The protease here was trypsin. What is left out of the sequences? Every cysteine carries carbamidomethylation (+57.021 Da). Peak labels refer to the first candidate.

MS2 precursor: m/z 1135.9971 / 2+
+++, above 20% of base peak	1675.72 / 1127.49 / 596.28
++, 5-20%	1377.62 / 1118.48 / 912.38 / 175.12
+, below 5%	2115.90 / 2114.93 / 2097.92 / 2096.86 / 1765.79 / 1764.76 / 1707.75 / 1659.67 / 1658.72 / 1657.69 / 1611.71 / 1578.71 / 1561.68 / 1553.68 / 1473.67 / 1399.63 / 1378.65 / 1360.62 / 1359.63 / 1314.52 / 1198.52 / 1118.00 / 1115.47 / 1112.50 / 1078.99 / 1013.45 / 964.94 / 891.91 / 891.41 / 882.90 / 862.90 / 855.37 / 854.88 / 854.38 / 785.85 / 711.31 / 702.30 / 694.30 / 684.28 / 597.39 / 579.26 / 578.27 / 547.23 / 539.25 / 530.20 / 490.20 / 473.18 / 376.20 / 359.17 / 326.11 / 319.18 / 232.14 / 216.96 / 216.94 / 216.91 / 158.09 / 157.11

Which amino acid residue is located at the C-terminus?
Arginine, written R.

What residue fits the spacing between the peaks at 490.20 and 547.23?
The spacing comes out at 57.03. That corresponds to glycine (G), residue mass 57.02.

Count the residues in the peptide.
The peptide is 25 residues long.

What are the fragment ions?
157.11 y1-H2O+
158.09 y1-NH3+
175.12 y1+
232.14 y2+
319.18 y3+
326.11 b5-NH3+
359.17 y4-NH3+
376.20 y4+
473.18 b6-NH3+
490.20 b6+
530.20 b7-NH3+
539.25 y5+
547.23 b7+
578.27 y6-H2O+
579.26 y6-NH3+
596.28 y6+
684.28 b9-NH3+
711.31 y7+
785.85 y16++
854.38 y18-NH3++
854.88 y18-NH3++ isotope
855.37 b11+
862.90 y18++
882.90 y19-NH3++
891.41 y19++
891.91 y19++ isotope
912.38 y10+
964.94 y20++
1013.45 y21-NH3++
1078.99 y23++
1127.49 p-NH3++
1198.52 y12-NH3+
1359.63 b15+
1399.63 b16-NH3+
1473.67 b17+
1553.68 y16-NH3+
1657.69 b19-H2O+
1658.72 b19-NH3+
1675.72 b19+
1707.75 y18-NH3+
1764.76 y19-NH3+
2096.86 b24+

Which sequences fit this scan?
GGGGNFGPGPGSNFRGGSDGYGSGR
Match confidence: 0.99

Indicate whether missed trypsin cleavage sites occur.
It contains 1, located after R15.

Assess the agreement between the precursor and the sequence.
Expected m/z 1135.9997; deviation -2.3 ppm.